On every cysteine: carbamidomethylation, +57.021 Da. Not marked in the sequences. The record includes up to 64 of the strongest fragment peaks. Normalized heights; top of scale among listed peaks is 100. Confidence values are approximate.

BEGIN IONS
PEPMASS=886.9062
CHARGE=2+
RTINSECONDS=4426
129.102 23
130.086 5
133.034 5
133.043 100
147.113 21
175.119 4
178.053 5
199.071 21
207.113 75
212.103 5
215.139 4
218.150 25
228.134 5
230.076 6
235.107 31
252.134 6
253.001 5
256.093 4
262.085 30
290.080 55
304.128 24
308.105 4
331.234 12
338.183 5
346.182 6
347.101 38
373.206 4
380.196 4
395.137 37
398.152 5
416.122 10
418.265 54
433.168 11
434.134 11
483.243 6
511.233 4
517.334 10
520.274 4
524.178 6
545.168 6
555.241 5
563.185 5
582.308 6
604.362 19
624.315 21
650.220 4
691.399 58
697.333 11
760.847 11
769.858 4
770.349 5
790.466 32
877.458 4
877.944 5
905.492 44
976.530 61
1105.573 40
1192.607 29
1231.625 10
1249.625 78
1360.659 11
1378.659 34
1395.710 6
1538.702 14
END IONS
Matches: {"SFCEGSEADVSSVSLAK": "firm"}
Modifications: only the fixed ones | Chemical formula: C73H117N19O30S | Mass error: +2.5 ppm | Neutral mass: 1771.798 Da | Order taken from the database: S1-F2
What each peak is: 129.10 is y1-H2O | 130.09 is y1-NH3 | 133.04 is imm C(cam) | 147.11 is y1 | 207.11 is a2 | 218.15 is y2 | 235.11 is b2 | 262.09 is int(CE-CO) | 290.08 is int(CE) | 308.11 is int(FC) | 331.23 is y3 | 347.10 is int(CEG) | 373.21 is int(VSSV) | 395.14 is b3 | 418.27 is y4 | 434.13 is int(CEGS) | 517.33 is y5 | 524.18 is b4 | 604.36 is y6 | 650.22 is b6-H2O | 691.40 is y7 | 760.85 is y15-H2O 2+ | 769.86 is y15 2+ | 790.47 is y8 | 905.49 is y9 | 976.53 is y10 | 1105.57 is y11 | 1192.61 is y12 | 1231.63 is y13-H2O | 1249.63 is y13 | 1360.66 is y14-H2O | 1378.66 is y14 | 1538.70 is y15

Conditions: Sampled organism(s): Nematostella vectensis. Proteolysis: trypsin. Instrument: Q Exactive (fragmentation by HCD).